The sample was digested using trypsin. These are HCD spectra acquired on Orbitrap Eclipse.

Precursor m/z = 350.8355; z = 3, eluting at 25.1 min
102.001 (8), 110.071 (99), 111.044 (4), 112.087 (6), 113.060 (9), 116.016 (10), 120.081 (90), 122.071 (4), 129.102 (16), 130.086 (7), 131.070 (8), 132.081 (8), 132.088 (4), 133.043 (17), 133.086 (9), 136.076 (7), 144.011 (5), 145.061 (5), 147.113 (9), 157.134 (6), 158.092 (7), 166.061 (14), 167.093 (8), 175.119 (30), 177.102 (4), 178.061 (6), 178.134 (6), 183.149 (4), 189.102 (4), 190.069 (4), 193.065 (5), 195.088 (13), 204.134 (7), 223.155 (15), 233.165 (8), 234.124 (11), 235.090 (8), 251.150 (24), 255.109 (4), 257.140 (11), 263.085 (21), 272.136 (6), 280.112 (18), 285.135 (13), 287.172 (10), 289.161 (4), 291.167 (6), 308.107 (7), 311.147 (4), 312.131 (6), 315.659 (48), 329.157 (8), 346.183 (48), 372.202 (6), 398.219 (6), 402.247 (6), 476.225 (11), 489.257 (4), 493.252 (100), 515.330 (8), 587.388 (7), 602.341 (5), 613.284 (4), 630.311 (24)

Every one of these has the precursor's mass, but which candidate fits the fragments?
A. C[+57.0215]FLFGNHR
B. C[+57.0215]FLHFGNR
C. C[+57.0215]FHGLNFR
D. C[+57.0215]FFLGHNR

B, peptide C[+57.0215]FLHFGNR.

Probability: 0.99
Annotation:
- H immonium, 110.071
- R-NH3 immonium, 112.087
- F immonium, 120.081
- a1, 133.043
- y1-NH3, 158.092
- y1, 175.119
- LH-CO internal, 223.155
- LH internal, 251.150
- HF-CO internal, 257.140
- y2-NH3, 272.136
- a2, 280.112
- HF internal, 285.135
- y2, 289.161
- b2, 308.107
- y5²⁺, 315.659
- y3-NH3, 329.157
- y3, 346.183
- y6²⁺, 372.202
- FLH internal, 398.219
- y4-NH3, 476.225
- y4, 493.252
- y5-NH3, 613.284
- y5, 630.311